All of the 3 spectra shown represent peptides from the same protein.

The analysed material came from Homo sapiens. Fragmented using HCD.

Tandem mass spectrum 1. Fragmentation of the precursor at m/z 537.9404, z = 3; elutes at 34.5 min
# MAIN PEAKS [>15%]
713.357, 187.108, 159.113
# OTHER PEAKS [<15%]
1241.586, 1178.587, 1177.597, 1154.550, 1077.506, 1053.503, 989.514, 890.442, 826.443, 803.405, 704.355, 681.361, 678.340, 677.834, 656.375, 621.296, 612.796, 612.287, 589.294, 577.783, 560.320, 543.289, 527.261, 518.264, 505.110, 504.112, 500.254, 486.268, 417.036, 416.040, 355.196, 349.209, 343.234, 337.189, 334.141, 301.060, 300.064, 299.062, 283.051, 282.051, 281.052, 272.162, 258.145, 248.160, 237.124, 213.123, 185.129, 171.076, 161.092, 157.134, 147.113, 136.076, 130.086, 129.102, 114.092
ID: SVAISTYSM[Oxidation]LGHTTK (99%)
Labelled peaks:
| m/z | ion |
|---|---|
| 159.113 | a2 |
| 187.108 | b2 |
| 713.357 | y13 2+ |
| 157.134 | internal AI-CO |
| 258.145 | b3 |
| 890.442 | y8 |
| 621.296 | y11 2+ |
| 543.289 | y5 |
| 185.129 | internal AI |
| 349.209 | y3 |
| 1241.586 | y11 |
| 129.102 | y1-H2O |
| 1053.503 | y9 |
| 136.076 | imm Y |
| 248.160 | y2 |
| 486.268 | y4 |
| 656.375 | y6 |
| 681.361 | y13-CH4SO 2+ |
| 678.340 | y12 2+ 13C |
| 147.113 | y1 |
| 803.405 | y7 |
| 826.443 | y8-CH4SO |
| 677.834 | y12 2+ |
| 1154.550 | y10 |
| 612.287 | y11-H2O 2+ |
| 589.294 | y11-CH4SO 2+ |
| 272.162 | internal AIS |
| 577.783 | y10 2+ |
| 527.261 | y9 2+ |
| 989.514 | y9-CH4SO |
| 130.086 | y1-NH3 |

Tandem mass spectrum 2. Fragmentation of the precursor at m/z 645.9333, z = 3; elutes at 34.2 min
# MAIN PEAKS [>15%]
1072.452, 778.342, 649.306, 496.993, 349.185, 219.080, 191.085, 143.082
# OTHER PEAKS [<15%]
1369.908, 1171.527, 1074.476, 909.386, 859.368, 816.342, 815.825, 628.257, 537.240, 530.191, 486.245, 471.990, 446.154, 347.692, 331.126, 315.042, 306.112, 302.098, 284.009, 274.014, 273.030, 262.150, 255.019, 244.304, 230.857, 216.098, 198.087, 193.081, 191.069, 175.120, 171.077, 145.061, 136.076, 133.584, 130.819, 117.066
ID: SMSGADDTVYMEYHSSR (99%)
Labelled peaks:
| m/z | ion |
|---|---|
| 191.085 | a2 |
| 1072.452 | y8 |
| 219.080 | b2 |
| 349.185 | y3 |
| 649.306 | y5 |
| 778.342 | y6 |
| 909.386 | y7 |
| 859.368 | y15 2+ |
| 486.245 | y4 |
| 1171.527 | y9 |
| 136.076 | imm Y |
| 145.061 | internal SG |
| 216.098 | internal SGA |
| 331.126 | internal SGAD |
| 306.112 | b3 |
| 262.150 | y2 |
| 198.087 | internal SGA-H2O |
| 302.098 | internal ADD |
| 175.120 | y1 |
| 117.066 | internal SG-CO |

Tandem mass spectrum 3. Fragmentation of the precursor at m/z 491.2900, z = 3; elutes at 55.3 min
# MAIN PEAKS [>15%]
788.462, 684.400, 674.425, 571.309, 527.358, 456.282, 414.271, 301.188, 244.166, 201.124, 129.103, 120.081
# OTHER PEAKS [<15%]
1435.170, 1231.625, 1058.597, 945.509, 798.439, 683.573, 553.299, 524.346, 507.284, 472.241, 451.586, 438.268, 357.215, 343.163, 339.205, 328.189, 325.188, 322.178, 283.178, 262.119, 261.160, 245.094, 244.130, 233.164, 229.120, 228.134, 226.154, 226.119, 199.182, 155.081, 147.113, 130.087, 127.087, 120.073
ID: DKIVDLNFLIGPK (99%)
Labelled peaks:
| m/z | ion |
|---|---|
| 414.271 | y4 |
| 301.188 | y3 |
| 527.358 | y5 |
| 674.425 | y6 |
| 120.081 | imm F |
| 571.309 | b5 |
| 244.166 | y2 |
| 456.282 | b4 |
| 788.462 | y7 |
| 201.124 | internal DL-CO |
| 684.400 | b6 |
| 129.103 | y1-H2O |
| 798.439 | b7 |
| 226.119 | b2-H2O |
| 553.299 | b5-H2O |
| 244.130 | b2 |
| 945.509 | b8 |
| 229.120 | internal DL |
| 226.154 | y2-H2O |
| 357.215 | b3 |
| 147.113 | y1 |
| 233.164 | internal FL-CO |
| 155.081 | internal GP |
| 328.189 | internal IVD |
| 1058.597 | b9 |
| 262.119 | internal NF |
| 228.134 | internal LN |
| 343.163 | internal DLN |
| 339.205 | b3-H2O |
| 438.268 | b4-H2O |
| 283.178 | y3-H2O |
| 127.087 | internal GP-CO |
| 261.160 | internal FL |
| 130.087 | y1-NH3 |

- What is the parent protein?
  General transcription and DNA repair factor IIH helicase/translocase subunit XPB (ERCC3, P19447).

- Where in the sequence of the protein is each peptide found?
  SVAISTYSMLGHTTK (404-418), DKIVDLNFLIGPK (475-487), SMSGADDTVYMEYHSSR (749-765).

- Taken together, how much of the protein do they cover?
  A total of 45 of 782 residues (6%).